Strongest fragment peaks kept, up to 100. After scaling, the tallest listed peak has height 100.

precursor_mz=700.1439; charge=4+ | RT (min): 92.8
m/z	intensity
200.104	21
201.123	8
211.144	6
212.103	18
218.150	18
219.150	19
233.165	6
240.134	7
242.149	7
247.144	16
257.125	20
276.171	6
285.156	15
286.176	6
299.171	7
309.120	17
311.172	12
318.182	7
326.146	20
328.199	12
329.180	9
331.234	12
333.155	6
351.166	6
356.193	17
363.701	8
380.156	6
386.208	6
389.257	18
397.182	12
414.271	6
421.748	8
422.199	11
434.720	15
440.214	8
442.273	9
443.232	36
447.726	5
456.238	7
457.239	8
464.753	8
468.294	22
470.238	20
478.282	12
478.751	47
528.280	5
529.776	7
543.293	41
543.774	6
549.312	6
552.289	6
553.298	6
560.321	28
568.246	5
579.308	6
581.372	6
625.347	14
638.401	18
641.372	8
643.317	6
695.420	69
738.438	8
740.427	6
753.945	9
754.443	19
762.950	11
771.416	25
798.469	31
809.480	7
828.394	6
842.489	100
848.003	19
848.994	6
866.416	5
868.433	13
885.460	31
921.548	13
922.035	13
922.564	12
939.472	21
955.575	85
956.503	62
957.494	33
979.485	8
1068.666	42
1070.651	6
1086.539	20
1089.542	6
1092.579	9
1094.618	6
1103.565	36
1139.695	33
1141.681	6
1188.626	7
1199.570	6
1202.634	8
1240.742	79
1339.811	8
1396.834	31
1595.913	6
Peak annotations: 200.104 -> int. AQ | 201.123 -> y2-NH3 | 212.103 -> int. NP | 218.150 -> y2 | 219.150 -> int. FV-CO | 247.144 -> int. FV | 257.125 -> int. AQG | 276.171 -> b2 | 285.156 -> int. IGN | 286.176 -> int. TAL | 299.171 -> int. VAQ | 318.182 -> int. FIG | 326.146 -> int. NPN | 329.180 -> int. GVTA | 331.234 -> y3 | 333.155 -> int. NAF | 356.193 -> int. VAQG | 386.208 -> b7++ | 389.257 -> b3 | 397.182 -> int. PNNA | 421.748 -> y8++ | 434.720 -> b8-NH3++ | 443.232 -> b8++ | 468.294 -> y4 | 470.238 -> b9-NH3++ | 478.751 -> b9++ | 543.293 -> b5-NH3 | 543.774 -> b10-NH3++ | 552.289 -> b10++ | 560.321 -> b5 | 581.372 -> y5 | 638.401 -> y6 | 643.317 -> int. PNNAFV | 695.420 -> y7 | 753.945 -> y15-H2O++ | 754.443 -> y15-NH3++ | 762.950 -> y15++ | 771.416 -> b7 | 798.469 -> y16++ | 842.489 -> y8 | 848.003 -> y17++ | 868.433 -> b8-NH3 | 885.460 -> b8 | 939.472 -> b9-NH3 | 955.575 -> y9 | 956.503 -> b9 | 1068.666 -> y10 | 1086.539 -> b10-NH3 | 1103.565 -> b10 | 1139.695 -> y11 | 1202.634 -> b11 | 1240.742 -> y12 | 1339.811 -> y13 | 1396.834 -> y14
Proposed peptides:
1) KFIGNPNNAFVAQGVTALLFGGLHLAK (confidence 99%)
PTMs: none
Elemental formula: C131H205N35O33
Calculated mass: 2796.5439 Da
Precursor error: +0.9 ppm
Explained intensity: 77%
Backbone bonds with an ion: 22 of 26
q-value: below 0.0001
Protein match: Uncharacterized protein (Esi_0010_0114, D8LC15)
Order not shown by the fragments: K1-F2, G4-N5, P6-N7, A26-K27

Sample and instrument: The sample was prepared from Ectocarpus siliculosus. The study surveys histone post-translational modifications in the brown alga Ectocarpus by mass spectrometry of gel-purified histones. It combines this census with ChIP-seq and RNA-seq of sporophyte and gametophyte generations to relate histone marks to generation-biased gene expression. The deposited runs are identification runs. Histones acid-extracted from isolated nuclei, TCA-precipitated, separated on 14% SDS-PAGE; bands excised and digested with trypsin/LysC (or chymotrypsin, ArgC, elastase); nanoLC-MS/MS on Q Exactive HF-X or TripleTOF 6600, Mascot search. Sample conditions: strain: Ec32; material: histones from isolated nuclei; extract: acid-extracted histones, SDS-PAGE gel band, protease digest. Cleaved with trypsin. Mass spectrometer Q Exactive HF-X, fragmentation HCD.